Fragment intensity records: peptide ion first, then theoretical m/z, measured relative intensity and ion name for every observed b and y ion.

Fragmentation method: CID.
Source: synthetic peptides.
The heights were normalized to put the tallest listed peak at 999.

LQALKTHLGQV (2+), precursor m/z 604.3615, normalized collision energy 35
242.150; 400 b2
246.145; 40 y2
277.687; 10 b5^2
303.166; 70 y3
313.187; 330 b3
416.250; 110 y4
426.271; 130 b4
453.282; 40 b8^2
481.793; 40 b9^2
483.790; 280 y9^2
545.822; 679 b10^2
547.819; 180 y10^2
553.309; 130 y5
554.366; 210 b5
654.357; 240 y6
655.414; 110 b6
782.452; 370 y7
792.473; 290 b7
895.536; 330 y8
905.557; 390 b8
962.578; 140 b9
966.573; 999 y9

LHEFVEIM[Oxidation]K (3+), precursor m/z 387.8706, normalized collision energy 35
147.113; 52 y1
204.120; 52 y3^2
251.150; 34 b2
268.641; 138 y4^2
294.148; 103 y2
313.668; 465 b5^2
318.175; 52 y5^2
378.190; 655 b6^2
380.193; 17 b3
407.232; 551 y3
434.732; 34 b7^2
508.250; 52 b8^2
527.261; 413 b4
536.275; 999 y4
626.330; 276 b5
755.372; 34 b6

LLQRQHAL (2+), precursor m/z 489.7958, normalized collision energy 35
203.139; 31 y2
227.175; 31 b2
340.198; 31 y3
376.712; 78 y6^2
388.730; 406 b6^2
424.248; 999 b7^2
433.254; 500 y7^2
468.257; 31 y4
511.335; 16 b4
624.358; 47 y5
639.394; 62 b5
752.416; 109 y6
776.453; 94 b6

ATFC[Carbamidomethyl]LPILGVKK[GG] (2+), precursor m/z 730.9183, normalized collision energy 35
261.156; 60 y1
320.160; 30 b3
389.251; 200 y2
434.784; 10 y7^2
480.191; 50 b4
488.319; 40 y3
545.341; 290 y4
571.342; 30 y9^2
593.275; 90 b5
600.844; 20 b11^2
644.876; 200 y10^2
658.425; 200 y5
690.328; 20 b6
695.400; 40 y11^2
771.509; 30 y6
803.412; 70 b7
868.561; 999 y7
916.496; 80 b8
973.518; 20 b9
981.646; 140 y8
1072.586; 90 b10
1141.676; 60 y9
1200.681; 20 b11
1288.745; 10 y10

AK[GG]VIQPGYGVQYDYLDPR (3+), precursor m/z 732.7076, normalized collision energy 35
272.172; 430 y2
314.182; 40 b2
327.700; 20 b5^2
332.177; 20 y5^2
376.227; 50 b6^2
387.199; 120 y3
389.690; 60 y6^2
413.251; 50 b3
471.222; 70 y7^2
486.269; 30 b8^2
500.283; 120 y4
514.780; 60 b9^2
526.335; 200 b4
535.251; 80 y8^2
564.314; 210 b10^2
584.785; 50 y9^2
613.296; 70 y10^2
628.343; 100 b11^2
654.393; 569 b5
663.346; 170 y5
694.828; 330 y11^2
709.875; 260 b12^2
723.338; 739 y12^2
751.446; 50 b6
767.388; 100 b13^2
771.865; 699 y13^2
778.373; 190 y6
808.468; 80 b7
835.894; 180 y14^2
848.920; 210 b14^2
892.436; 70 y15^2
905.462; 519 b15^2
941.436; 310 y7
962.976; 999 b16^2
971.531; 120 b8
1011.502; 40 b17^2
1028.552; 80 b9
1063.039; 130 y17^2
1069.495; 200 y8
1127.621; 60 b10
1225.585; 40 y10